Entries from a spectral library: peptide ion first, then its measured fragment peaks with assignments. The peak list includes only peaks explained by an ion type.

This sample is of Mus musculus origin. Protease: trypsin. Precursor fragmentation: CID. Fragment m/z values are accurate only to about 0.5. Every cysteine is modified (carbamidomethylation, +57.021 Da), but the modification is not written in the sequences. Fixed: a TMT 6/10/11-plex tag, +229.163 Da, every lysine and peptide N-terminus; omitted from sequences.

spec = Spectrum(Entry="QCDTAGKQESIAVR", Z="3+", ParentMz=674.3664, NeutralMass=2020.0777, moz=[330.20, 358.17, 518.21, 545.11, 608.84, 633.14, 634.12, 665.26, 668.43, 694.81, 738.75, 752.70, 832.32, 838.79, 874.29, 924.41], intensity=[16, 59, 6, 14, 6, 51, 6, 30, 34, 100, 26, 3, 15, 16, 50, 25], label=["a1", "b1", "b2", "y5", "y9^2", "b3", "b3 isotope", "b8-H2O^2", "parent-H2O^3", "y11^2", "b9^2", "y12^2", "y13^2", "b11^2", "b12^2", "b13^2"])
Posterior probability: 99%

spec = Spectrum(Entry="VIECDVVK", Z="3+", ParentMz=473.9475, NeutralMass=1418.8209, moz=[366.27, 376.18, 377.18, 423.73, 442.14, 513.88, 522.78, 571.16, 731.11, 846.17, 847.22], intensity=[3, 75, 11, 25, 4, 10, 100, 5, 3, 44, 15], label=["b4^2", "y1", "y1 isotope", "b5^2", "b2", "b7-H2O^2", "b7^2", "b3", "b4", "b5", "b5 isotope"])
Posterior probability: 99%